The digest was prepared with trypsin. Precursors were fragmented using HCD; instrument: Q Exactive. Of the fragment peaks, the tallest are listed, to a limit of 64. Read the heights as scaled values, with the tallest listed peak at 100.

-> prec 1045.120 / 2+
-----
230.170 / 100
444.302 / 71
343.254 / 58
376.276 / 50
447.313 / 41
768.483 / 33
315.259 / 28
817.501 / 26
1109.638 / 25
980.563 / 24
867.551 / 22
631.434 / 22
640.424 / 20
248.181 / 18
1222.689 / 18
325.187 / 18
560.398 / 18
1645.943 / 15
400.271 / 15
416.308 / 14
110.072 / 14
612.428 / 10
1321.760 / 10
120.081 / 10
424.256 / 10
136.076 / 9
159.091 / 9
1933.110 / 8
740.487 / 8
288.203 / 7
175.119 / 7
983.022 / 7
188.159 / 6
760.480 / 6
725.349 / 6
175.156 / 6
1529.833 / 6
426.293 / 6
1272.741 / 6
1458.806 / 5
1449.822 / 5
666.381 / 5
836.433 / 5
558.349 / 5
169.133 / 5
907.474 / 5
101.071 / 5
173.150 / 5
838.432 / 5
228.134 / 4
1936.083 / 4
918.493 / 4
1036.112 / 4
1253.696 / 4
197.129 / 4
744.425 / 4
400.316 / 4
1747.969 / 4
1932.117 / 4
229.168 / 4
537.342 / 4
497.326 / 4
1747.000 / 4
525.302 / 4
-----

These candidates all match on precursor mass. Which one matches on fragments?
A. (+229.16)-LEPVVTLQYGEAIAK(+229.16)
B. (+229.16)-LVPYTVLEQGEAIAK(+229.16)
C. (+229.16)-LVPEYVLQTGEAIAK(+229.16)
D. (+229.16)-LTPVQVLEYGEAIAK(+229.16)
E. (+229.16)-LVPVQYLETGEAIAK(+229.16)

Choice D ((+229.16)-LTPVQVLEYGEAIAK(+229.16)). Ion types: b and y; matched: 12 for A, 11 for B, 11 for C, 20 for D and 11 for E.

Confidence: very strong
Peak labels: 376.276 = y1 | 447.313 = y2 | 560.398 = y3 | 631.434 = y4 | 760.480 = y5 | 817.501 = y6 | 980.563 = y7 | 1222.689 = y9 | 1321.760 = y10 | 1449.822 = y11 | 1645.943 = y13 | 1747.000 = y14 | 343.254 = b1 | 444.302 = b2 | 640.424 = b4 | 768.483 = b5 | 867.551 = b6 | 1272.741 = b9 | 1458.806 = b11 | 1529.833 = b12 | 426.293 = b2-H2O | 315.259 = a1 | 416.308 = a2 | 612.428 = a4 | 740.487 = a5 | 1036.112 = p-H2O++ | 169.133 = int. PV-CO | 197.129 = int. PV | 228.134 = int. VQ | 325.187 = int. PVQ | 424.256 = int. PVQV | 537.342 = int. PVQVL | 666.381 = int. PVQVLE | 101.071 = Q immonium | 136.076 = Y immonium | 230.170 = intact tag